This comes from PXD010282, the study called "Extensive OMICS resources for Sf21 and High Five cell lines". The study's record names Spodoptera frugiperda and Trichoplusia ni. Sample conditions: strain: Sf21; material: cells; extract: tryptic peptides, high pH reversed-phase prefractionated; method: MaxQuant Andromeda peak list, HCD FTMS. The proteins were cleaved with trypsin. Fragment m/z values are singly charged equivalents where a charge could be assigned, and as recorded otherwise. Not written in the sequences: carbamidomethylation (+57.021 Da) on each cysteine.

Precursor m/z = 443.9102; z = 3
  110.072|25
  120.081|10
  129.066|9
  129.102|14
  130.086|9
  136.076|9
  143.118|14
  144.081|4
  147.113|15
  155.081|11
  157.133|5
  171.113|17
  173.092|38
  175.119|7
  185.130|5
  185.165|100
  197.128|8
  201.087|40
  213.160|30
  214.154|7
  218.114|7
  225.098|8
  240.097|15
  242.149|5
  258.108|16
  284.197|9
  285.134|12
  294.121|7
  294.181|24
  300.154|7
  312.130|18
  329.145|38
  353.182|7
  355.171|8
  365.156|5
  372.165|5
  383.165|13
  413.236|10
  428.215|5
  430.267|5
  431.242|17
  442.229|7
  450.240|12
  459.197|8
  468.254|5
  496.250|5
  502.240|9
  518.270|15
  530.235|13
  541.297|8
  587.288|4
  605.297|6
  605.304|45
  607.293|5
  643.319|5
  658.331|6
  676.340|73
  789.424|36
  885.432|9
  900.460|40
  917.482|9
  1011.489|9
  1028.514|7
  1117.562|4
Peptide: IVAEQLASSHFK, firm
Calculated mass: 1328.7089 Da
Cleavages seen: 10 of 11
Protein: Histone acetyltransferase (LOC118264162, A0A2H1WNL7)
Position in protein: 404-415
Organism: Spodoptera frugiperda
Neutral mass: 1328.709 Da
Fragment matches: 147.11: y1; 294.18: y2; 431.24: y3; 518.27: y4; 605.30: y5; 676.34: y6; 789.42: y7; 917.48: y8; 1117.56: y10; 213.16: b2; 284.20: b3; 413.24: b4; 541.30: b5; 129.10: y1-H2O; 130.09: y1-NH3; 587.29: y5-H2O; 658.33: y6-H2O; 900.46: y8-NH3; 450.24: y8-H2O++; 1028.51: y9-H2O; 185.17: a2; 143.12: int VA-CO; 157.13: int LA-CO; 171.11: int VA; 173.09: int AE-CO; 185.13: int LA; 201.09: int AE; 214.15: int QL-CO; 225.10: int SH; 240.10: int EQ-H2O; 242.15: int QL; 258.11: int EQ; 285.13: int HF; 294.12: int SSH-H2O; 300.15: int VAE; 312.13: int SSH; 329.15: int AEQ; 372.17: int SHF; 383.17: int ASSH; 428.22: int VAEQ; 442.23: int AEQL; 459.20: int SSHF; 110.07: imm H; 120.08: imm F